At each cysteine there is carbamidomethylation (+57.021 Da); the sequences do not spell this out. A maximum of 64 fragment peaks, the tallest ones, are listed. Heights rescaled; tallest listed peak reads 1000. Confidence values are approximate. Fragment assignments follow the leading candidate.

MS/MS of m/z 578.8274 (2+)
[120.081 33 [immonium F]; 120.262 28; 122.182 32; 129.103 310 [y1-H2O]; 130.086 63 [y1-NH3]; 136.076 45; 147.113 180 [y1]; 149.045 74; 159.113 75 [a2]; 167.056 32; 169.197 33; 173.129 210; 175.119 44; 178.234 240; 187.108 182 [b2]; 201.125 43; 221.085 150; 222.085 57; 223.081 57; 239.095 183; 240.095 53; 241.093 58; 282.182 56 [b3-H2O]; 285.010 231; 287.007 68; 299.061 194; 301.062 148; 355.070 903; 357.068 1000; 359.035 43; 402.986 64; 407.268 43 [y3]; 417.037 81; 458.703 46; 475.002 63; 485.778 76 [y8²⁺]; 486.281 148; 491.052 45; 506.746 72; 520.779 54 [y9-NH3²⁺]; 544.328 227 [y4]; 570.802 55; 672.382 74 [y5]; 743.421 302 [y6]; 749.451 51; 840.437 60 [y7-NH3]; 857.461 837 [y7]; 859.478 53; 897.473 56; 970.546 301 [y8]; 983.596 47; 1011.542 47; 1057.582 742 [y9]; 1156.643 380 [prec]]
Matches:
1. VSLNAQHFLK | secure, 99%
Theoretical neutral mass: 1155.6400 Da; Precursor error: +0.2 ppm; Intensity explained: 46%; Neutral mass: 1155.640 Da; Order not fixed by the main ion series: F8-L9

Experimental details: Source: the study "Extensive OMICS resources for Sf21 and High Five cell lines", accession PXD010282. Species in the dataset: Spodoptera frugiperda and Trichoplusia ni. The sample: strain: High Five; material: cells; extract: tryptic peptides, high pH reversed-phase prefractionated; method: MaxQuant Andromeda peak list, HCD FTMS. Proteins were cut into peptides with trypsin. Fragments with a clear isotope pattern were recalculated as singly charged ions.